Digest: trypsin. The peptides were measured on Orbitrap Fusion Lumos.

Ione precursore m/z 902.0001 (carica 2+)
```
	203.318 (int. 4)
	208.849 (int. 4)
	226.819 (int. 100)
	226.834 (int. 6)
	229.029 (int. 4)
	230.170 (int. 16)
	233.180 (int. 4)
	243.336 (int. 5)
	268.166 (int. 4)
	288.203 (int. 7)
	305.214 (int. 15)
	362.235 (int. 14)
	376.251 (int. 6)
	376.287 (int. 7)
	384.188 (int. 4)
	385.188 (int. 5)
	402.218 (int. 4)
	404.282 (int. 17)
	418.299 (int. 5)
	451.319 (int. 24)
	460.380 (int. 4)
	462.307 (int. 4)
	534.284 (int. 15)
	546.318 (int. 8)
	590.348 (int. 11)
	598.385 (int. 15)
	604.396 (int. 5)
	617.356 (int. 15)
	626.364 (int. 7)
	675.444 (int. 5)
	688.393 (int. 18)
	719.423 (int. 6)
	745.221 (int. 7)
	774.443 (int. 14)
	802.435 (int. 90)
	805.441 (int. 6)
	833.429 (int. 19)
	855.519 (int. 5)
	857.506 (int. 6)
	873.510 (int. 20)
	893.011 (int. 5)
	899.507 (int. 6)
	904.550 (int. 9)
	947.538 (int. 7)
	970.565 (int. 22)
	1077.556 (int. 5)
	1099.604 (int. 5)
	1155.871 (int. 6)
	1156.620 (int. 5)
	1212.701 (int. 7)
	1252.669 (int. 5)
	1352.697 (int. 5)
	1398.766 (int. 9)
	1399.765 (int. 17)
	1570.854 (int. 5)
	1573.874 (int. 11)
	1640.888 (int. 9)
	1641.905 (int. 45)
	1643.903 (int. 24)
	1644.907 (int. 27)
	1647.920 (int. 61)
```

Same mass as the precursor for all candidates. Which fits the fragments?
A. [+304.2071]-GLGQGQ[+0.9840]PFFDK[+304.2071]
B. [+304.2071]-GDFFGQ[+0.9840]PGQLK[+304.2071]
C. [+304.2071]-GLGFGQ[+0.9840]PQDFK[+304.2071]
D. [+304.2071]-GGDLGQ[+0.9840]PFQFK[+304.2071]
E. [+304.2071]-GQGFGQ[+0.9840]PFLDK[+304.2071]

It's D: [+304.2071]-GGDLGQ[+0.9840]PFQFK[+304.2071].

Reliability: 0.99
Assignments:
- y(1), 451.32
- y(5), 970.57
- y(4), 873.51
- b(6), 833.43
- y(2), 598.39
- whole tag, 305.21
- b(3), 534.28
- b(1), 362.24
- y(6), 1099.60
- y(7), 1156.62
- b(10), 1352.70
- y(8)-NH3, 1252.67
- b(8), 1077.56